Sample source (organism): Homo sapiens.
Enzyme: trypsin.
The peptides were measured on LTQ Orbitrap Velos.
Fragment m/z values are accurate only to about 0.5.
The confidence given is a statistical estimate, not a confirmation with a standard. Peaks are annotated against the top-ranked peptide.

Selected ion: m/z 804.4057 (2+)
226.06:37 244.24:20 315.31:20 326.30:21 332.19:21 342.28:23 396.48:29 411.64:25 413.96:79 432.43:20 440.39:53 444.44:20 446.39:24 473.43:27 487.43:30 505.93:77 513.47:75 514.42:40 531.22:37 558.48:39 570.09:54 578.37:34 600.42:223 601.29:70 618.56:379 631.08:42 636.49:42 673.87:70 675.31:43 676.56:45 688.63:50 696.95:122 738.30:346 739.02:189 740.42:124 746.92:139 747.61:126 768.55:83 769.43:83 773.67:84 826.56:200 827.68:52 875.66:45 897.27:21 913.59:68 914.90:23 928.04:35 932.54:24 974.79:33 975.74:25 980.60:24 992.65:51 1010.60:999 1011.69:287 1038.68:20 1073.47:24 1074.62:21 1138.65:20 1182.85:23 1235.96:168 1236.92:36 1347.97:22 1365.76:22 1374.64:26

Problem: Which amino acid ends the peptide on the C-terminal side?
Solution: Arginine, written R.

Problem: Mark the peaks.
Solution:
432.43	y4
600.42	y6 +PA
826.56	y8 +PE
413.96	y8++
913.59	y9 +S
1010.60	y10 +P
505.93	y10++
1138.65	y11 +K
570.09	y11++
1235.96	y12 +P
618.56	y12++
746.92	y14++ +QE
992.65	y10-H2O
738.30	y14-H2O++
980.60	a9
601.29	y6 isotope
827.68	y8 isotope
1011.69	y10 isotope
1236.92	y12 isotope

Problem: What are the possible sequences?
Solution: DQEPKPSPEPAAVSR, probability 99%

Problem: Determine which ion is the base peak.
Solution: m/z 1010.60 = y10; the last 10 residues (PSPEPAAVSR), charge 1+.

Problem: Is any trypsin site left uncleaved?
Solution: It has none.

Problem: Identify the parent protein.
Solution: Zinc finger protein 703 (ZNF703, Q9H7S9), residues 246 to 260.

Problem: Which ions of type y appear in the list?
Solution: y4, y6, y8, y9, y10, y11, y12 and y14.